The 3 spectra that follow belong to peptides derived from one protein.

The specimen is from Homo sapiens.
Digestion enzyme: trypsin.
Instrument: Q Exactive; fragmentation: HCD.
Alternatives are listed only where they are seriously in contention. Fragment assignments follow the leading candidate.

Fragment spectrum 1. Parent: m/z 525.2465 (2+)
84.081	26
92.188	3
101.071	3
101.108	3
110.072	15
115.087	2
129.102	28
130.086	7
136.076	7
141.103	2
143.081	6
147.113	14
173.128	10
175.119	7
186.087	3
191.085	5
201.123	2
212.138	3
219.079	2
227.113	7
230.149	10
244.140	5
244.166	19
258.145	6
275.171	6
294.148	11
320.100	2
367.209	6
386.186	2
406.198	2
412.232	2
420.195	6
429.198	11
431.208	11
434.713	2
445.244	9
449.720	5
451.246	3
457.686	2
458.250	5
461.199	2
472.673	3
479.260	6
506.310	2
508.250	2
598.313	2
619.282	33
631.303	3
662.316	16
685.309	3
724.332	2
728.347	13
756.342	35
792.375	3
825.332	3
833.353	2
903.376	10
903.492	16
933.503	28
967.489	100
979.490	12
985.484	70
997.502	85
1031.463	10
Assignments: y1 (147.113) | y2 (294.148) | y3 (431.208) | b2 (244.140) | b5 (619.282) | b6 (756.342) | b7 (903.376) | y1-H2O (129.102) | y1-NH3 (130.086) | y2-CH4SO (230.149) | y3-CH4SO (367.209) | b2-NH3 (227.113) | a6 (728.347) | immonium K-NH3 (84.081) | immonium K (101.108) | immonium H (110.072) | immonium Y (136.076)
Candidate sequences:
- SRYPDHM(ox)K: confident, 98%

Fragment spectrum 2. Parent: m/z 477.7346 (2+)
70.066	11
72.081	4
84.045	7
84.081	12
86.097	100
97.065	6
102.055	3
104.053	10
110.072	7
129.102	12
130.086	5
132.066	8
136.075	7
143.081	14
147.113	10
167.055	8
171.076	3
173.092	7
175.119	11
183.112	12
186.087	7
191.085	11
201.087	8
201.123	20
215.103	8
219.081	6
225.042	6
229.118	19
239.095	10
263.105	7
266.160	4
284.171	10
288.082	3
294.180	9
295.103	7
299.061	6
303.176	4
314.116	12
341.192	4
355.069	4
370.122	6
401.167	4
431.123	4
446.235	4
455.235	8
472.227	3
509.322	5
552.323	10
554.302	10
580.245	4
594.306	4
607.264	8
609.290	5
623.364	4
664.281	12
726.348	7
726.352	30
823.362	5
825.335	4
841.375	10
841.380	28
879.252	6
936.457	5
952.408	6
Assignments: y1 (147.113) | y2 (284.171) | y3 (341.192) | y4 (455.235) | y5 (554.302) | y7 (726.352) | y8 (841.380) | b2 (229.118) | b4 (401.167) | y1-H2O (129.102) | y1-NH3 (130.086) | y2-H2O (266.160) | y8-H2O (823.362) | a2 (201.123) | internal-DV (215.103) | internal-DGD (288.082) | immonium V (72.081) | immonium K-NH3 (84.081) | immonium L/I (86.097) | immonium H (110.072)
Candidate sequences:
- LDGDVNGHK: confident, 99%

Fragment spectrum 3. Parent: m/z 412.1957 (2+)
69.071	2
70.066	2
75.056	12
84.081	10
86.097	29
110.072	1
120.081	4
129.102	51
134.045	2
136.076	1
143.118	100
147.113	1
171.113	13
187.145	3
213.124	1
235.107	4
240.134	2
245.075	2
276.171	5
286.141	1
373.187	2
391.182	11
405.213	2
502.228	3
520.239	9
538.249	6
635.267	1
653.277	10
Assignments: y1 (134.045) | y3 (391.182) | y4 (538.249) | y5 (653.277) | b2 (171.113) | b3 (286.141) | y2-H2O (245.075) | y4-H2O (520.239) | y5-H2O (635.267) | a2 (143.118) | internal-FK (276.171) | internal-FKE (405.213) | immonium K-NH3 (84.081) | immonium L/I (86.097) | immonium F (120.081)
Candidate sequences:
- GIDFKED: probable, 95%

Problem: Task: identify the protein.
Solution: Green fluorescent protein (GFP, P42212, Aequorea victoria).

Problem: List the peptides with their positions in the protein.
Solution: LDGDVNGHK (18-26), SRYPDHMK (72-79), GIDFKED (127-133).

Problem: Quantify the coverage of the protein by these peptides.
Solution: They account for 24 of the protein's 238 residues (10%).